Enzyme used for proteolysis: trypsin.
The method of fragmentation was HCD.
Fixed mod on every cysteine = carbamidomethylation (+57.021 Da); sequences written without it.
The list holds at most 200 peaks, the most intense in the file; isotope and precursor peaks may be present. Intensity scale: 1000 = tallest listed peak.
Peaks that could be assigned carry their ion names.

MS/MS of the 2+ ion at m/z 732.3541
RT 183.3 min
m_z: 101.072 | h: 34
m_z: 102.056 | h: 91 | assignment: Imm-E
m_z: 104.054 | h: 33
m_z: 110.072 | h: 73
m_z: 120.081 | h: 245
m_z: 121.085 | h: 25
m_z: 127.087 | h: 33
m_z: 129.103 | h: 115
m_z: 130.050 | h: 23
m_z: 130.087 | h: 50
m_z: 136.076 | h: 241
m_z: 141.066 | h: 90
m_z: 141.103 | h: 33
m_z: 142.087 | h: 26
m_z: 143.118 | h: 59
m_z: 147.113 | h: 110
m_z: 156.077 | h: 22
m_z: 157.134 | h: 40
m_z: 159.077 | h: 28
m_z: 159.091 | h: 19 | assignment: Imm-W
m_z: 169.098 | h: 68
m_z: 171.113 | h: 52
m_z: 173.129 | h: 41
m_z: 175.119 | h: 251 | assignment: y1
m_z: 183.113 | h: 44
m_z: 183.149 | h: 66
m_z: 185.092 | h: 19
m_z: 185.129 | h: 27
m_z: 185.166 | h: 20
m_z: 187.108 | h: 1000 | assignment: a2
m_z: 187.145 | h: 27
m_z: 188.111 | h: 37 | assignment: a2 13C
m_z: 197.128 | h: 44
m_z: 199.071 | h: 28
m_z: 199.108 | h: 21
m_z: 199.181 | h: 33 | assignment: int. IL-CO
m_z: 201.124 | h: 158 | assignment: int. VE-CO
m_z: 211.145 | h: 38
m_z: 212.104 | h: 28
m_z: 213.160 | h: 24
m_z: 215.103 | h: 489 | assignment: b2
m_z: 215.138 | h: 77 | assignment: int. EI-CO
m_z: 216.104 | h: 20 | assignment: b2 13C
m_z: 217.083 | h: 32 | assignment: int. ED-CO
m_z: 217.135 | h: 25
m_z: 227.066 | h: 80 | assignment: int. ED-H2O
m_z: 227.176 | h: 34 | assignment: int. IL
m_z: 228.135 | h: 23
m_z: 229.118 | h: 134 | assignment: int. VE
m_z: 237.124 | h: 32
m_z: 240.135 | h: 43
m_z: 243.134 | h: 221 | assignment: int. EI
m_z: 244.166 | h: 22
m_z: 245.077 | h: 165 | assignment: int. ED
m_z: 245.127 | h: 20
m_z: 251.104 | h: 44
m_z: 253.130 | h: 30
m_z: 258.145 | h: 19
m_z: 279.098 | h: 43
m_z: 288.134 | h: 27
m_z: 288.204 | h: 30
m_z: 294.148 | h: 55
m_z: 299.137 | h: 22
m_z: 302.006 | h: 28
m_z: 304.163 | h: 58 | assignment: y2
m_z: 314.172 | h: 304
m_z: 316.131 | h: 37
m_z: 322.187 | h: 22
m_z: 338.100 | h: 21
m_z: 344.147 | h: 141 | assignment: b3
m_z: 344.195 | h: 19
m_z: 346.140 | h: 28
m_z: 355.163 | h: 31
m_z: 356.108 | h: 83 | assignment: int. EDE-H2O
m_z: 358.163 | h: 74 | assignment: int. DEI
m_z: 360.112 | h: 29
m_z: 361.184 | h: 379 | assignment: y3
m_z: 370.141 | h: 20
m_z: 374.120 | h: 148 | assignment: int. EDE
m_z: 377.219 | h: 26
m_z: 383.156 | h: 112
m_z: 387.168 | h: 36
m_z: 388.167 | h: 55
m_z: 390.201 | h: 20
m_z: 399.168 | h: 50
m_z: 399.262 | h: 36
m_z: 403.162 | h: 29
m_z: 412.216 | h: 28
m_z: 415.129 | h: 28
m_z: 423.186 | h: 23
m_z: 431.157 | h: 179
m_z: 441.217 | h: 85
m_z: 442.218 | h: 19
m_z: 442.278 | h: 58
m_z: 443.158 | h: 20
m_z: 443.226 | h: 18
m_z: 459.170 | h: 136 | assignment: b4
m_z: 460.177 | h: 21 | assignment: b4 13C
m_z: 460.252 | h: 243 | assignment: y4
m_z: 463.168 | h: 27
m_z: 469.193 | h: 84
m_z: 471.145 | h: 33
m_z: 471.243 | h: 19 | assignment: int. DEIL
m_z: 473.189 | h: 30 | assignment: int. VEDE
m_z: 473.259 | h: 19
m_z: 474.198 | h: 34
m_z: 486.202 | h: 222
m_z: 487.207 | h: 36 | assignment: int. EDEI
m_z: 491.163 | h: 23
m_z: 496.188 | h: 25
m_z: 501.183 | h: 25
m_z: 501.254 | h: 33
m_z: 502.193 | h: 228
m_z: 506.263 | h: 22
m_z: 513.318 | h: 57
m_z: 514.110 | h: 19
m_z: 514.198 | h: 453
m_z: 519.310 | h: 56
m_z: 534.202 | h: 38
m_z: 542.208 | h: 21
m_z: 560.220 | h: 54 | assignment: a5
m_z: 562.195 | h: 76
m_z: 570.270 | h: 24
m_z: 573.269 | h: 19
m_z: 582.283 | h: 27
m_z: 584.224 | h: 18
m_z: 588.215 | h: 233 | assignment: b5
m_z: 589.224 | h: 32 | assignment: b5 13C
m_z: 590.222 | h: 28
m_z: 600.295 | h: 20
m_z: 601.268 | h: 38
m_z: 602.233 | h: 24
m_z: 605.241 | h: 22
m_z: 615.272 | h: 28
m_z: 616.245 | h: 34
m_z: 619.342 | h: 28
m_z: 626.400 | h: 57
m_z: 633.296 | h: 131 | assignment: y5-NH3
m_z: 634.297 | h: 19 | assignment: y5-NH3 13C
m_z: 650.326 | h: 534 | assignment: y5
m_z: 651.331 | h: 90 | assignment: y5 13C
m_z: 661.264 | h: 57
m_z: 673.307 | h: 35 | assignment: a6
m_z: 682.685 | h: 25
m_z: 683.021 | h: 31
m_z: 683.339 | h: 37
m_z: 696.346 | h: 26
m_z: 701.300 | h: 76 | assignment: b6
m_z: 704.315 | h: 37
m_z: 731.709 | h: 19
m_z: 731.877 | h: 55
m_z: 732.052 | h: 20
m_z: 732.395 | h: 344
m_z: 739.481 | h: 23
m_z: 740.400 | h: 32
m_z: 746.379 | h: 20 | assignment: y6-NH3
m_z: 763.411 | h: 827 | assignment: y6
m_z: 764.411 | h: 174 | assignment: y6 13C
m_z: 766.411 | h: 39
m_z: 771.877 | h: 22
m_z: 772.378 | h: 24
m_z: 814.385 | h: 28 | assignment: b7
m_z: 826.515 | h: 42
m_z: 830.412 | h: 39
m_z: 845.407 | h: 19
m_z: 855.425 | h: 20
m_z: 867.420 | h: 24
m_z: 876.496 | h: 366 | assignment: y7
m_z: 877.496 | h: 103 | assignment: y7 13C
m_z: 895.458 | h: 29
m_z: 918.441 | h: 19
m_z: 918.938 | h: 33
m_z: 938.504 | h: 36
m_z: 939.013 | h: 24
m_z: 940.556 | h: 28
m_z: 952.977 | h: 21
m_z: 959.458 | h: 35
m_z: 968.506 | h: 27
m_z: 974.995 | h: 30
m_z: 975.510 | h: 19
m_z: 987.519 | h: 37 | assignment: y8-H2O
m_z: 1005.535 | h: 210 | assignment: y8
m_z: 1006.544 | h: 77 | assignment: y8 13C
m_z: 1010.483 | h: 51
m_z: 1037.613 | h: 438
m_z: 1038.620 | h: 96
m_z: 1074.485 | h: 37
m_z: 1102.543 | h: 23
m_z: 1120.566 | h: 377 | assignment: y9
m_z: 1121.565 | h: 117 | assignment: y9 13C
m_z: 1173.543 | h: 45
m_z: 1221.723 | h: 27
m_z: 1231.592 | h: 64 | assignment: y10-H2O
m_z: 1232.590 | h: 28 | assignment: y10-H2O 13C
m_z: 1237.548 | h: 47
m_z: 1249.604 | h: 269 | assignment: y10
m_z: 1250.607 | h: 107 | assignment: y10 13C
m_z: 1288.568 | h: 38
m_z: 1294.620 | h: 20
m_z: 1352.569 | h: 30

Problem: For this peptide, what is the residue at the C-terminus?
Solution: Arginine (R)

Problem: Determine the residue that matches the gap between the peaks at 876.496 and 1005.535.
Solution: A residue mass of 129.043, that of glutamate (E), matches the observed gap of 129.039.

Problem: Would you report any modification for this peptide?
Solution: Yes. Modification list: oxidation to kynurenine on W8.

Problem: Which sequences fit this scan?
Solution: DVEDEILW[+3.9949]VGER
Estimated confidence: 90%

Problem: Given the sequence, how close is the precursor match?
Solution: We calculate m/z 732.3543, so the error is -0.2 ppm.

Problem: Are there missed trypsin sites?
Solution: It has none.